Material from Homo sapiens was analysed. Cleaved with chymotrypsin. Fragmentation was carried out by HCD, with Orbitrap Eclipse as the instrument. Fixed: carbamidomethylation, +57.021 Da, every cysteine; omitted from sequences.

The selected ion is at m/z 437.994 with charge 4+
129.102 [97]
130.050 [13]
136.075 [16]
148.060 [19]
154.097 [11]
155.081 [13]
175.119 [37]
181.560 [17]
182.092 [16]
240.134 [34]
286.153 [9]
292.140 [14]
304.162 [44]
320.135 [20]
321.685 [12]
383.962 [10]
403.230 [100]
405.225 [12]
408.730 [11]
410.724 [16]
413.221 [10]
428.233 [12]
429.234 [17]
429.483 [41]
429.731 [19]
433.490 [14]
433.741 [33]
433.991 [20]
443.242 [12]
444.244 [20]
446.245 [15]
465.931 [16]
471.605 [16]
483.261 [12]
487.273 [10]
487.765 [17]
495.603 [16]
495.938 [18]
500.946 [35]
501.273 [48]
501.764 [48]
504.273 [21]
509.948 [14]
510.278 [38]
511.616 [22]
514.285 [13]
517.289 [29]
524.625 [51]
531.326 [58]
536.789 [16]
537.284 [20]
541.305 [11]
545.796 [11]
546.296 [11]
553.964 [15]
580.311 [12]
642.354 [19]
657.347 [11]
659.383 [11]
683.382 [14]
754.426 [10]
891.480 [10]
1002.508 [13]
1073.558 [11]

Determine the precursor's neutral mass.
(m/z − 1.00728) × 4 = 1747.947 Da.

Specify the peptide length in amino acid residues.
Its length is 15 residues.

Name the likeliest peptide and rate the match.
QAHIRVQGEAQKVER
Match confidence: 0.99

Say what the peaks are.
175.119	y1
304.162	y2
403.230	y3
531.326	y4
659.383	y5
471.605	y12+++
517.289	y13+++
510.278	b9++
545.796	b10++
286.153	y2-H2O
642.354	y5-NH3
321.685	y5-NH3++
182.092	b2-H2O
320.135	b3-NH3
408.730	b7-NH3++
1002.508	b9-NH3
501.273	b9-H2O++
501.764	b9-NH3++
1073.558	b10-NH3
536.789	b10-H2O++
537.284	b10-NH3++
433.490	precursor-H2O++++
433.741	precursor-NH3++++
433.991	precursor-NH3++++ iso1
546.296	b10++ iso1

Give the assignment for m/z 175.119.
The signal at m/z 175.119 is annotated y1: the last residue (R), charge 1+.

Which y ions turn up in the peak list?
y1, y2, y3, y4, y5, y12 and y13.